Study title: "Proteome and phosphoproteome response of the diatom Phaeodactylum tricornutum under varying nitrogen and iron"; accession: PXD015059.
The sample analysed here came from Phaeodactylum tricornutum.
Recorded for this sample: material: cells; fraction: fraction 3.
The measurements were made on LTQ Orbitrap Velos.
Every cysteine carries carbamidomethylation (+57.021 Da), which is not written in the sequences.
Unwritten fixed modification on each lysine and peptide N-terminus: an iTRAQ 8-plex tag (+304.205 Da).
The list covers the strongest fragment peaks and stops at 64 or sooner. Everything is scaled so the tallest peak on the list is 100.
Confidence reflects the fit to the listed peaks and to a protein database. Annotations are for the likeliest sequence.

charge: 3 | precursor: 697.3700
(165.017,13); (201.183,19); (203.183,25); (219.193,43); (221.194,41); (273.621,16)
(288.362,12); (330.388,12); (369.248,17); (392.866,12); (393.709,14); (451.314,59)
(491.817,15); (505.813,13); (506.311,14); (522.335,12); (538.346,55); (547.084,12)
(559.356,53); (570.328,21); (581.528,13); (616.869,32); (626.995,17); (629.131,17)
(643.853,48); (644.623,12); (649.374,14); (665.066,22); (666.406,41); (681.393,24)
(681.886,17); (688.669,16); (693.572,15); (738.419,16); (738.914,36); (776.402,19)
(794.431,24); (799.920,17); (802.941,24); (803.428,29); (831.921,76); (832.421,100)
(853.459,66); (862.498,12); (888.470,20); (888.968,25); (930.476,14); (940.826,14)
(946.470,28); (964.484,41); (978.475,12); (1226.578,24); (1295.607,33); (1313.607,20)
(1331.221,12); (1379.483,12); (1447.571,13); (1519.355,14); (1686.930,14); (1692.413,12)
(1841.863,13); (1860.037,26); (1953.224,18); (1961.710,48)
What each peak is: y1 451.314 | y4²⁺ 559.356 | y5²⁺ 616.869 | y6²⁺ 681.393 | y6²⁺ 13C 681.886 | y7²⁺ 738.419 | y8-NH3²⁺ 794.431 | y8²⁺ 802.941
Best hit: T(+79.97)ENEDAYKK
ID confidence: 99%
Elemental formula: C67[13C]21H145N21[15N]3O31P | Error: +1.0 ppm | Share of listed intensity explained: 16% | Bonds covered: 6 of 8 | Order taken from the database: A6-K8